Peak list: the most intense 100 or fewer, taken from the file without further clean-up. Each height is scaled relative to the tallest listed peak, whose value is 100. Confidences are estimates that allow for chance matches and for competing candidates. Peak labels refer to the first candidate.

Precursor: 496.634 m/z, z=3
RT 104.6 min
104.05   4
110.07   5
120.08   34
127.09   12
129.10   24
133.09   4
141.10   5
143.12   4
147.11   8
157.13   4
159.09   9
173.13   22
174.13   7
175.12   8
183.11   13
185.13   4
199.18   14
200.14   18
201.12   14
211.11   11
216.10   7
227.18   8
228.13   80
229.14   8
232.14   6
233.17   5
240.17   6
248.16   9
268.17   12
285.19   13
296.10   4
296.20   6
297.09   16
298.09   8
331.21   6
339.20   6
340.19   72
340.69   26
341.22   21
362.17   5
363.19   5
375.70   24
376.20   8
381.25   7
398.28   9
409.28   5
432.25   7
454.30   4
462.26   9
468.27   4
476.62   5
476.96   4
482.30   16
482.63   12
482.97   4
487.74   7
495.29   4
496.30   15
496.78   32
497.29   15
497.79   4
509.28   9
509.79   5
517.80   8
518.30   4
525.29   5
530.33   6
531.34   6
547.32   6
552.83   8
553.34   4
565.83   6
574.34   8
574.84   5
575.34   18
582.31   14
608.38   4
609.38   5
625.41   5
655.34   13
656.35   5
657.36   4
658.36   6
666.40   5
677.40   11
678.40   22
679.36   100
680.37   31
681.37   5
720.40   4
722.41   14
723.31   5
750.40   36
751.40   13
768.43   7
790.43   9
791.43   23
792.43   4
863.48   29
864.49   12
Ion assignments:
175.12 → y(1)+ +R
232.14 → y(2)+ +G
331.21 → y(3)+ +V
468.27 → y(4)+ +H
525.29 → y(5)+ +G
582.31 → y(6)+ +G
679.36 → y(7)+ +P
340.19 → y(7)++
750.40 → y(8)+ +A
375.70 → y(8)++
863.48 → y(9)+ +L
432.25 → y(9)++
517.80 → y(10)++ +K(+43.01)
574.34 → y(11)++ +L
228.13 → b(2)+ +LN
341.22 → b(3)+ +I
454.30 → b(4)+ +L
625.41 → b(5)+ +K(+43.01)
482.30 → b(9)++
509.28 → y(10)-NH3++
565.83 → y(11)-NH3++
211.11 → b(2)-NH3+
608.38 → b(5)-NH3+
200.14 → a(2)+
157.13 → internal LA-CO
185.13 → internal LA
199.18 → internal IL-CO
227.18 → internal IL
285.19 → internal LK(+43.01)
339.20 → internal LAPG
398.28 → internal ILK(+43.01)
110.07 → immonium H
229.14 → b(2)+ iso1
340.69 → y(7)++ iso1
376.20 → y(8)++ iso1
509.79 → y(10)-NH3++ iso1
518.30 → y(10)++ iso1
574.84 → y(11)++ iso1
680.37 → y(7)+ iso1
681.37 → y(7)+ iso2
751.40 → y(8)+ iso1
864.49 → y(9)+ iso1
Putative peptide: LNILK(+43.01)LAPGGHVGR [high]
Modified residues: carbamylation on K5 | Molecular formula: C66H114N22O17 | Calculated mass: 1486.8732 Da | Source protein: Large ribosomal subunit protein uL4 (RPL4, P36578)

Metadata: Species sampled: Homo sapiens. Fragmentation by HCD.